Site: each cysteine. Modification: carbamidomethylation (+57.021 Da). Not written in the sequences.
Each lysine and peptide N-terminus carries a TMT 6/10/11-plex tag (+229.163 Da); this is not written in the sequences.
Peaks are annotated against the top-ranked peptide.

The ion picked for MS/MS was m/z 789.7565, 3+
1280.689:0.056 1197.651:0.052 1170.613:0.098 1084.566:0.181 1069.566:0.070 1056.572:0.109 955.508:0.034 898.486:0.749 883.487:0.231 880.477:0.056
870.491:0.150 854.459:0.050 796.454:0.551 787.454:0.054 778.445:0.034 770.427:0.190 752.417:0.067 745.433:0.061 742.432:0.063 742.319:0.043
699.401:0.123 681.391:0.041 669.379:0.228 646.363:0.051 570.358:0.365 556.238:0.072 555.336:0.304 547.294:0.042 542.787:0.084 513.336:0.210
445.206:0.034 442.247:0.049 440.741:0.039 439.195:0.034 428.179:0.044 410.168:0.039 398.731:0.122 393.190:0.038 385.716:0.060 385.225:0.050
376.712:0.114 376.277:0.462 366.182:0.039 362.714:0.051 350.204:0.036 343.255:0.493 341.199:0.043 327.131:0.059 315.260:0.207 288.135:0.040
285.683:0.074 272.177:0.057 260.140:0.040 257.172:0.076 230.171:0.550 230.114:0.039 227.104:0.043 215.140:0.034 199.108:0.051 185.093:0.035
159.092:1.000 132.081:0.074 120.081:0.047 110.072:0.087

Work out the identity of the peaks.
y1 = 376.277, y2 = 513.336, y2++ = 257.172, y3 = 570.358, y3++ = 285.683, y4 = 699.401, y4++ = 350.204, y5 = 796.454, y5++ = 398.731, y6 = 883.487, y6++ = 442.247, y7 = 1069.566, y8 = 1170.613, b1 = 343.255, b3 = 555.336, b4 = 669.379, b5 = 770.427, b6 = 898.486, b7 = 1084.566, b8 = 1197.651, y4-H2O = 681.391, y4-H2O++ = 341.199, y5-H2O = 778.445, b5-H2O = 752.417, b6-H2O = 880.477, b9-H2O = 1280.689, a1 = 315.260, a5 = 742.432, a6 = 870.491, a7 = 1056.572, int. SP = 185.093, int. PE-CO = 199.108, int. IT = 215.140, int. PE = 227.104, int. TQ = 230.114, int. TW-CO = 260.140, int. TW = 288.135, int. PN(+0.98)N = 327.131, int. PN(+0.98)NT = 428.179, int. PN(+0.98)NTQ = 556.238, int. PN(+0.98)NTQW = 742.319, imm. H = 110.072, imm. W = 159.092, whole tag = 230.171

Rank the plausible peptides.
IPN(+0.98)NTQWITWSPEGHK
P(correct): 95%

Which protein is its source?
Dipeptidyl peptidase 4 (Dpp4, P28843), residues 142 to 157.

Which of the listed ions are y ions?
y1, y2, y3, y4, y5, y6, y7 and y8.

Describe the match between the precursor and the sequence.
We calculate m/z 789.7548, so the error is +2.2 ppm.

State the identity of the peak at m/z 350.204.
Peak at m/z 350.204, assigned y4++: the last 4 residues (EGHK), charge 2+.